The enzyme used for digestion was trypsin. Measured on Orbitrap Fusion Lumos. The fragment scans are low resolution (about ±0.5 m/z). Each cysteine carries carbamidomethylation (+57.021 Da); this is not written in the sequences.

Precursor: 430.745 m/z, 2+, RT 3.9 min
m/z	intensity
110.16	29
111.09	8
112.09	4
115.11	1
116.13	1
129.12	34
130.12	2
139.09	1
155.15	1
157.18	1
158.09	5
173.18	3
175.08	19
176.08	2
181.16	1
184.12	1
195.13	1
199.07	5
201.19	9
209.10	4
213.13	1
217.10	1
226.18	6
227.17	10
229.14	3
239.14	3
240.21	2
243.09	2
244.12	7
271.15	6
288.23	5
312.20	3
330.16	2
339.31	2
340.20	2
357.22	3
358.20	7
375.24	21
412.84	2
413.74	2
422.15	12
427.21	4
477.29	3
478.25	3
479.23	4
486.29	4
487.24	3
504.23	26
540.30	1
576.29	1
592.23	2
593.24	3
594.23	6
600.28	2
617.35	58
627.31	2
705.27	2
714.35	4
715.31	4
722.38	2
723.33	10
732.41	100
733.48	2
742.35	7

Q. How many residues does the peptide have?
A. A total of 7 residues.

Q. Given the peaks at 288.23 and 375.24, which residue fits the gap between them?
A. The interval measures 87.01 and matches serine (S), residue mass 87.03.

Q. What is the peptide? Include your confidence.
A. KDIESIR (confidence 99%)

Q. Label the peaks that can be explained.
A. 175.08 y_1 | 288.23 y_2 | 375.24 y_3 | 504.23 y_4 | 617.35 y_5 | 732.41 y_6 | 244.12 b_2 | 158.09 y_1-NH3 | 271.15 y_2-NH3 | 714.35 y_6-H2O | 226.18 b_2-H2O | 227.17 b_2-NH3 | 340.20 b_3-NH3 | 733.48 y_6 isotope